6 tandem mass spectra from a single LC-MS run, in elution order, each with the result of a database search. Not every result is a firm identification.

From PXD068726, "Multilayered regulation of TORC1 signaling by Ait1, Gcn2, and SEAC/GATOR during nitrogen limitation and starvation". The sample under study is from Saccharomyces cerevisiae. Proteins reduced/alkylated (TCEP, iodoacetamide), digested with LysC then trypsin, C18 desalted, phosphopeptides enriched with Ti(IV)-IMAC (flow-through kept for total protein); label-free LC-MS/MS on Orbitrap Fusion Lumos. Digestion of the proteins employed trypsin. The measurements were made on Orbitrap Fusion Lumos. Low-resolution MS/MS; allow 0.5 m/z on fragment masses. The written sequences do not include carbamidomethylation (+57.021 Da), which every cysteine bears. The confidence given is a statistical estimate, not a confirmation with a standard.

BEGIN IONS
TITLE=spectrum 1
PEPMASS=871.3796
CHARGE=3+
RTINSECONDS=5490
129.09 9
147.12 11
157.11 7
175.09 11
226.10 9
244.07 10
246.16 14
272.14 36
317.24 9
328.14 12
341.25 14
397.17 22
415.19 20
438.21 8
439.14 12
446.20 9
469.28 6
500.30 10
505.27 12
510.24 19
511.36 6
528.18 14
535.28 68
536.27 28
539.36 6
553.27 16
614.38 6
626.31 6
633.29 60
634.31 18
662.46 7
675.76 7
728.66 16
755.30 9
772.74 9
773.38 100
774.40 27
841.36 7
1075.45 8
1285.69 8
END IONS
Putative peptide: SSSSTSLNSHSPLMTAM[+15.9949]EDPPS[+79.9663]PR [favoured, 65%]; else SSSSTSLNSHSPLM[+15.9949]TAMEDPPS[+79.9663]PR [outside chance, 25%]
The doubt is over which residue is modified.
Protein match: Protein SDS24 (SDS24, P38314)
Marked peaks, taking the likeliest candidate: a2 at 147.12, y1 or b2 at 175.09, b3-18 at 244.07, y2 at 272.14, y5(2+) at 317.24, y3-98 at 341.25, y4-98 at 438.21, y3 at 439.14, y5-98 at 535.28, y4 at 536.27, y9-18(2+) at 539.36, y5 at 633.29, y5 iso1 at 634.31, y20(3+) at 755.30, b11 at 1075.45, b13 at 1285.69

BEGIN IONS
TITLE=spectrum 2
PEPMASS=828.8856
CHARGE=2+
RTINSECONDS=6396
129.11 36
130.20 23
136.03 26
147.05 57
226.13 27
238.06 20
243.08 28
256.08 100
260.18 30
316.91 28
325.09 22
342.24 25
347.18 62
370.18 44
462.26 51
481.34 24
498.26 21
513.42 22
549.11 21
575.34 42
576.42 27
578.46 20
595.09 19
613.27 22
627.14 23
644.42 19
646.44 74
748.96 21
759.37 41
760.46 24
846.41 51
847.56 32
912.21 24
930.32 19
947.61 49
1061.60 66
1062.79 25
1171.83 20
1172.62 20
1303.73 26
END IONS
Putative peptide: S[+79.9663]ADNQNTSLALDSLK [secure, 99%]
PTMs: phosphorylation on S1
Calculated mass: 1655.7404 Da
Precursor mass error: +9.8 ppm
Protein match: Vacuolar membrane-associated protein IML1 (IML1, P47170)
Residues whose order the peaks leave open: S1-D3, N4-Q5
Marked peaks: y1-18 at 129.11, y1 at 147.05, y2-17 at 243.08, b3-98 at 256.08, y2 at 260.18, y3 at 347.18, b4-98 at 370.18, y4 at 462.26, b5-98 at 498.26, y5 at 575.34, y6 at 646.44, y7 at 759.37, y7 iso1 at 760.46, y8 at 846.41, y8 iso1 at 847.56, y9 at 947.61, y10 at 1061.60, y10 iso1 at 1062.79, y11-17 at 1172.62, y12 at 1303.73

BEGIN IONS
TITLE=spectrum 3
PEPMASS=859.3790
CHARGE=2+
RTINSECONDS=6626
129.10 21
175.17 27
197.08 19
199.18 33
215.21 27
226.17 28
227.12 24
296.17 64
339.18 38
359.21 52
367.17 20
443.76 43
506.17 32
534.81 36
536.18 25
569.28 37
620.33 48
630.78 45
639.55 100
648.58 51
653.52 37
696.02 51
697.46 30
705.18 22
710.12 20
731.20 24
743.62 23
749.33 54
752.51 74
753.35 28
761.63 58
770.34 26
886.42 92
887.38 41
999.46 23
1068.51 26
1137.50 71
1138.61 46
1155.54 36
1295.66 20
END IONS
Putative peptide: ILS[+79.9663]ASS[+79.9663]IHENFPSR [favoured, 80%]; else ILSAS[+79.9663]S[+79.9663]IHENFPSR [outside chance, 10%]; else ILS[+79.9663]AS[+79.9663]SIHENFPSR [outside chance, 5%]
The doubt is over which residue is modified.
Protein match: Protein NSG2 (NSG2, P53898)
Marked peaks, taking the likeliest candidate: y1 at 175.17, a2 at 199.18, b3-98 at 296.17, y3 at 359.21, b4-98 at 367.17, y7(2+) at 443.76, y4 at 506.17, y9-98(2+) at 534.81, y5 at 620.33, y12-98(2+) at 697.46, y6 at 749.33, y7 at 886.42, y7 iso1 at 887.38, y8 at 999.46, y9-98 at 1068.51, y10-98 at 1155.54

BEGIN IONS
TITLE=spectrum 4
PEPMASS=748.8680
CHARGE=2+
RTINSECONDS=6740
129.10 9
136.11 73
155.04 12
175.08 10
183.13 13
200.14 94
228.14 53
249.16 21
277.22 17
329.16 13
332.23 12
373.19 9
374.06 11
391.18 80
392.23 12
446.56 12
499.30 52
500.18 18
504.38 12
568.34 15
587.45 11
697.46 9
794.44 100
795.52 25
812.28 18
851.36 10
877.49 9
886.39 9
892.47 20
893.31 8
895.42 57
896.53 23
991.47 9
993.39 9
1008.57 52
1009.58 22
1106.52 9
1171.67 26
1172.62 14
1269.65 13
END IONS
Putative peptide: NLYLTPES[+79.9663]PLNR [secure, 99%]
PTMs: phosphorylation on S8
Calculated mass: 1495.7072 Da
Precursor mass error: +9.5 ppm
Protein match: Factor interacting with REF2 (FIR1, P40020)
Residues whose order the peaks leave open: N1-L2, P6-S8, P9-N11
Marked peaks: Y immonium at 136.11, y1 at 175.08, a2 at 200.14, b2 at 228.14, b3-18 at 373.19, b3-17 at 374.06, b3 at 391.18, b3 iso1 at 392.23, y4 at 499.30, y4 iso1 at 500.18, b4 at 504.38, y5-98 at 568.34, b5-18 at 587.45, y6-98 at 697.46, y7-98 at 794.44, y7-98 iso1 at 795.52, y7 at 892.47, y7 iso1 at 893.31, y8-98 at 895.42, y8-98 iso1 at 896.53, y8 at 993.39, y9-98 at 1008.57, y9-98 iso1 at 1009.58, y9 at 1106.52, y10-98 at 1171.67, y10-98 iso1 at 1172.62, y10 at 1269.65

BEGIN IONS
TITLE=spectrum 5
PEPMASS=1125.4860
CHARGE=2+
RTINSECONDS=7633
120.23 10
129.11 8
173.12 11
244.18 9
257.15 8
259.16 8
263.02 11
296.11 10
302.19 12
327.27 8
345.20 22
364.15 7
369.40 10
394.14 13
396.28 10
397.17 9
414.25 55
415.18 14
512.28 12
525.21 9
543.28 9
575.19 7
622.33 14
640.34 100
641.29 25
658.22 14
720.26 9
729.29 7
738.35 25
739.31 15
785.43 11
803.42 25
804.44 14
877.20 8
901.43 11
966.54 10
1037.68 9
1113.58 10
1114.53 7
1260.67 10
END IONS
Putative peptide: ATFDSNQQFFYYPES[+79.9663]PTK [secure, 98%]
PTMs: phosphorylation on S15
Calculated mass: 2248.9354 Da
Precursor mass error: +9.8 ppm
Protein match: Uncharacterized protein YML119W (YML119W, Q03208)
Residues whose order the peaks leave open: A1-T2, F3-Y11, P16-K18
Marked peaks: F immonium at 120.23, y1-18 at 129.11, b2 at 173.12, b3-18 at 302.19, y3-18 at 327.27, y3 at 345.20, y4-98 at 414.25, y4-98 iso1 at 415.18, y4 at 512.28, y5-98 at 543.28, y6-98 at 640.34, y5 at 641.29, y6-18 at 720.26, y6 at 738.35, y6 iso1 at 739.31, y7-98 at 803.42, y7-98 iso1 at 804.44, y7 at 901.43, y8-98 at 966.54, y9-98 at 1113.58, y9-98 iso1 at 1114.53, y10-98 at 1260.67

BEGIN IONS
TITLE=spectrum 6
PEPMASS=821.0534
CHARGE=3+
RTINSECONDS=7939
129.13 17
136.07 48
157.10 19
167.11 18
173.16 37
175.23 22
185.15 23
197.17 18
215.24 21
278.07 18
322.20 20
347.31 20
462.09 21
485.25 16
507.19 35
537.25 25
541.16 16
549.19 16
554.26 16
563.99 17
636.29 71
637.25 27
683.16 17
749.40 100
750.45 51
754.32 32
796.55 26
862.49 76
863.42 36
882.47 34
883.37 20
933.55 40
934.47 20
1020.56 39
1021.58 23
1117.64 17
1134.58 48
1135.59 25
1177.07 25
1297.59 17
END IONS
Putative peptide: TVQS[+79.9663]PMGAQPSYNSAIIENAFR [favoured, 80%]; else T[+79.9663]VQSPMGAQPSYNSAIIENAFR [outside chance, 15%]
The doubt is over which residue is modified.
Protein match: Mediator of RNA polymerase II transcription subunit 15 (GAL11, P19659)
Marked peaks, taking the likeliest candidate: Y immonium at 136.07, y1-18 at 157.10, a2 at 173.16, y1 at 175.23, y3(2+) at 197.17, y2 at 322.20, y4 at 507.19, y5 at 636.29, y5 iso1 at 637.25, y6 at 749.40, y6 iso1 at 750.45, b8-98 at 754.32, y14-18(2+) at 796.55, y7 at 862.49, y7 iso1 at 863.42, b9-98 at 882.47, b9-98 iso1 at 883.37, y8 at 933.55, y8 iso1 at 934.47, y9 at 1020.56, y10-17 at 1117.64, y10 at 1134.58, y10 iso1 at 1135.59, y11 at 1297.59